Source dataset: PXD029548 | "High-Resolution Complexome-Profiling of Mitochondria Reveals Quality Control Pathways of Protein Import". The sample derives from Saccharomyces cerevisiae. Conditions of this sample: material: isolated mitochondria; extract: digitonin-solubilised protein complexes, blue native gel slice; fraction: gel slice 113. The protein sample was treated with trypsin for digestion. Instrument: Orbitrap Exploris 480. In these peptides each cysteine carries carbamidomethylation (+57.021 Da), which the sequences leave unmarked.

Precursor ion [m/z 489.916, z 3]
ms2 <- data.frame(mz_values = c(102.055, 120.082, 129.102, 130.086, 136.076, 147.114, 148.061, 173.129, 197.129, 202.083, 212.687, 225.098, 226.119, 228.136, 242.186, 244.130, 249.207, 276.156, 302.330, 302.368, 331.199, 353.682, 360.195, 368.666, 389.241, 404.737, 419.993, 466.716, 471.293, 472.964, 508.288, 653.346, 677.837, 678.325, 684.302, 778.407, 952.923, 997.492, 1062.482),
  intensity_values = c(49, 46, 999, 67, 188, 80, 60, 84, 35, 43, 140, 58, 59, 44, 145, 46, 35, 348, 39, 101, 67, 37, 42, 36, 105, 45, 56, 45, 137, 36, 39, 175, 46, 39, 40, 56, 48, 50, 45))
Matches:
#1 INDKNTEYTLKE | 0.99
Mods: none
Taxon: Saccharomyces cerevisiae
Precursor neutral mass: 1466.726 Da
Order taken from the database: D3-K4, N5-E7, Y8-T9
Peak assignments:
ion	m/z
y2	276.156
immonium Y	136.076
y5	653.346
y3	389.241
y1	148.061
y8	997.492
immonium E	102.055
y11^2	677.837
b9-17	1062.482
b2	228.136